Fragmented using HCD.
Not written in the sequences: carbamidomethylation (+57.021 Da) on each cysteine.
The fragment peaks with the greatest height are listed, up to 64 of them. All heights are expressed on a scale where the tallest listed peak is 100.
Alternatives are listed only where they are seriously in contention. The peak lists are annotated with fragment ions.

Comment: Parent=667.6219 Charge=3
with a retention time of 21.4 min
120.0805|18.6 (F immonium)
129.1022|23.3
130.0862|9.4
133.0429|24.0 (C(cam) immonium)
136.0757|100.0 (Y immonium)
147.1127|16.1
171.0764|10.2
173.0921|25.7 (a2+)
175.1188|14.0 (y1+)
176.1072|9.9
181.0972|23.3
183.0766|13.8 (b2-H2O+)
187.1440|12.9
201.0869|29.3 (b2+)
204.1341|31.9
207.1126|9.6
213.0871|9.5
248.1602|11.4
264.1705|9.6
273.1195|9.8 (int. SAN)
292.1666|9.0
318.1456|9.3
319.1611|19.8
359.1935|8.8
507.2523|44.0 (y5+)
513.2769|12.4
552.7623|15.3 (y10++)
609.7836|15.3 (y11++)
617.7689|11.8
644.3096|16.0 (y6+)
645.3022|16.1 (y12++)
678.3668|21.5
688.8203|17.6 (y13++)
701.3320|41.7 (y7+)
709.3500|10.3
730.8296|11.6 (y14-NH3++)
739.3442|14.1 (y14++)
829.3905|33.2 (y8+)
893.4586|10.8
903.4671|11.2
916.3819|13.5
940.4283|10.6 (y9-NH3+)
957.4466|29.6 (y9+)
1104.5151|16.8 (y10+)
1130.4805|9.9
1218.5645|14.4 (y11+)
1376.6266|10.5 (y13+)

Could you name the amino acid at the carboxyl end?
Arginine (R).

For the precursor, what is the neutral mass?
1999.844 Da, where the mass equals 3 times (m/z − 1.00728).

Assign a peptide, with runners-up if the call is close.
EAYCTSANFQQGHGSSTR [near certain]

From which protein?
Rho guanine nucleotide exchange factor 6 (ARHGEF6, Q15052), residues 664 to 681.

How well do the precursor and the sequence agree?
Calculation gives m/z 667.6220, hence an error of -0.2 ppm.